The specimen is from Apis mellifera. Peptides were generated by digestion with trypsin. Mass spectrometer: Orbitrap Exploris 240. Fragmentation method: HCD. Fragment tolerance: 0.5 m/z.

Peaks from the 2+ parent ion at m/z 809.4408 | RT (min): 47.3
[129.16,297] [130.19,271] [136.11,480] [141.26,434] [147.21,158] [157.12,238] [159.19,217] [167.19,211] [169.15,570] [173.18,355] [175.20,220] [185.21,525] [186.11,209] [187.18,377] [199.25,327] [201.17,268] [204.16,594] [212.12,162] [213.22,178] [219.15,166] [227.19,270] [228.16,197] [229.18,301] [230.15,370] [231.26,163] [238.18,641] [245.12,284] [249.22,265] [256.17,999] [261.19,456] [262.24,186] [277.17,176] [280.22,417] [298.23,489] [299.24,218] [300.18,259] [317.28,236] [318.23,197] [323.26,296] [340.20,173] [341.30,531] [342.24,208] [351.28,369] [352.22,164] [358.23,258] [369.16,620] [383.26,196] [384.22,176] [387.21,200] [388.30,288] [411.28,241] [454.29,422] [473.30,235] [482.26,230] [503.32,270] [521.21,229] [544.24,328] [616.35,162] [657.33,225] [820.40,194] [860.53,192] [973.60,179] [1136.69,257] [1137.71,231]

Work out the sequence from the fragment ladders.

The precursor sits at m/z 809.4408 with charge 2+, so the neutral mass is 1616.867 Da.

y ions read from the C-terminal end; the starting point is water plus a proton (19.018):
y1 147.21: +128.19 = K/Q
y2 204.16: +56.95 = G
y3 317.28: +113.12 = L/I
y4 388.30: +71.02 = A
y5 503.32: +115.02 = D
y6 616.35: +113.03 = L/I
y8 860.53: +244.18 = a gap, perhaps D + E, or F + P, or L/I + M, or M(+15.99) + P
y9 973.60: +113.07 = L/I
y10 1136.69: +163.09 = Y
MH+ exceeds the last y ion by 481.18, corresponding to a gap, not read here

b fragments, read from the N-terminus, starting with one proton (1.007):
b2 169.15: +168.14 = a gap, perhaps A + P
b3 256.17: +87.02 = S
b4 369.16: +112.99 = L/I
b5 482.26: +113.10 = L/I

These singly charged ions give only part of the sequence: [gap 168.14]SLLYL[gap 244.18]LDALG(K/Q). Mass does not tell L from I, so L stands for either.

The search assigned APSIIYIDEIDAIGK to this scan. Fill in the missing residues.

Gap 168.14 -> AP (168.090)
Gap 244.18 -> DE (244.070)
Its calculated mass is 1616.866 Da, and the precursor gives 1616.867.

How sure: 99%
Marked peaks: 256.17 is b(3), 238.18 is b(3)-H2O, 369.16 is b(4), 204.16 is y(2), 169.15 is b(2), 341.30 is a(4), 136.11 is immonium Y, 141.26 is a(2), 454.29 is a(5), 187.18 is y(2)-NH3, 351.28 is b(4)-H2O, 129.16 is y(1)-H2O, 388.30 is y(4), 503.32 is y(5), 300.18 is y(3)-NH3, 1136.69 is y(10), 317.28 is y(3), 1137.71 is y(10) iso1, 482.26 is b(5), 860.53 is y(8), 973.60 is y(9), 616.35 is y(6), 147.21 is y(1)